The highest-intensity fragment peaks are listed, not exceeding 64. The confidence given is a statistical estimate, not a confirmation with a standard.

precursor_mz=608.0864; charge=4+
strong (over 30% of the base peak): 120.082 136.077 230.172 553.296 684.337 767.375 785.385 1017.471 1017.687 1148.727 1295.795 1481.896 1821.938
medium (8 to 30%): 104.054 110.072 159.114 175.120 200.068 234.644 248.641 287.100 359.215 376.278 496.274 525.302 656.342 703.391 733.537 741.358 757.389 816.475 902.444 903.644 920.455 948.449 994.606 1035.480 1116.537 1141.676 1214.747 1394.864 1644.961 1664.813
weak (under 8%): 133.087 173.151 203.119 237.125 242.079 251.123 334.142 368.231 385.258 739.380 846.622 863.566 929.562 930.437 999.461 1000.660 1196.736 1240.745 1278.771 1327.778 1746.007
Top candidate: [+229.1629]-EHGMTYSVFMNGLK[+229.1629]K[+229.1629] - very high
PTMs: a TMT 6/10/11-plex tag on the N-terminus, a TMT 6/10/11-plex tag on K14 and a TMT 6/10/11-plex tag on K15 | Theoretical neutral mass: 2428.3215 Da | Error: -2.1 ppm | Neutral mass: 2428.316 Da
Ion assignments:
imm. M: 104.054
imm. H: 110.072
imm. F: 120.082
imm. Y: 136.077
intact tag: 230.172
b2(2+): 248.641
b1: 359.215
y1: 376.278
b2: 496.274
a3: 525.302
b3: 553.296
a4: 656.342
b4: 684.337
y2: 733.537
a5: 757.389
b5-H2O: 767.375
b5: 785.385
y3: 846.622
y4: 903.644
a6: 920.455
b6-H2O: 930.437
b6: 948.449
y5-NH3: 1000.660
b7-H2O: 1017.471
y5: 1017.687
b7: 1035.480
b8-H2O: 1116.537
y6: 1148.727
y7-NH3: 1278.771
y7: 1295.795
y8: 1394.864
y9: 1481.896
y10: 1644.961
y11: 1746.007

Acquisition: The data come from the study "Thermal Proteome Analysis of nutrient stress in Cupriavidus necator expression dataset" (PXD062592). Species: Cupriavidus necator H16. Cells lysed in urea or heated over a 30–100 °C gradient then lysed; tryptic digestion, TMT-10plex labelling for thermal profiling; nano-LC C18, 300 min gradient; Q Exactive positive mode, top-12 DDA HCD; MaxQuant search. Conditions of this sample: strain: H16; material: cells. Protease: trypsin. The instrument was Q Exactive. Fragment peaks have been charge-reduced to 1+ wherever their charge could be determined.